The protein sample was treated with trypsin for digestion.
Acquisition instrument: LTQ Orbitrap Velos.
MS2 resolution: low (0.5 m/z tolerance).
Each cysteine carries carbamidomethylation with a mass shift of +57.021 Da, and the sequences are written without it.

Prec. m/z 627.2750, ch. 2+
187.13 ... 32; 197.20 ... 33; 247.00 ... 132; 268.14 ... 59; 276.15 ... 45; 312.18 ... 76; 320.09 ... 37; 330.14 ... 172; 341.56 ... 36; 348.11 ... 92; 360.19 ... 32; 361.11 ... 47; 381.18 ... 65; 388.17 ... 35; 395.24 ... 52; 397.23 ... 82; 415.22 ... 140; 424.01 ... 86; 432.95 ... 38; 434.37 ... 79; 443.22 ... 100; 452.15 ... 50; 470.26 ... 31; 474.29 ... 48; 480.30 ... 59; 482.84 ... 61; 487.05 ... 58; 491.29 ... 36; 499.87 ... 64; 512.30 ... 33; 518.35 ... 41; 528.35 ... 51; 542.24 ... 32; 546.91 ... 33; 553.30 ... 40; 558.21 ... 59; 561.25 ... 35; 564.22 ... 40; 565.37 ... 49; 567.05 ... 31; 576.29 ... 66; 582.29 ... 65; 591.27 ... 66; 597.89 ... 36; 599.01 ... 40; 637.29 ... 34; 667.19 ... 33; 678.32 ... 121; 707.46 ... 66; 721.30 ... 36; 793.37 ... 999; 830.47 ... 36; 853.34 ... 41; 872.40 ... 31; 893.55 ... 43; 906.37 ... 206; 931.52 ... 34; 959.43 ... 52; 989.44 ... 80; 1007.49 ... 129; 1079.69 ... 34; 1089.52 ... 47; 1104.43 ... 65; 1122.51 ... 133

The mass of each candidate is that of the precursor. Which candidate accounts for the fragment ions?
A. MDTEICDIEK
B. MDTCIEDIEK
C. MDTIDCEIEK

C, sequence MDTIDCEIEK.

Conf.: high, 99%
Peak identities: 247.00 (b2), 276.15 (y2), 320.09 (a3), 330.14 (b3-H2O), 348.11 (b3), 397.23 (y6²⁺), 443.22 (b4-H2O), 518.35 (y4), 558.21 (b5-H2O), 576.29 (b5), 678.32 (y5), 793.37 (y6), 906.37 (y7), 989.44 (y8-H2O), 1007.49 (y8), 1089.52 (b9-H2O), 1104.43 (y9-H2O), 1122.51 (y9)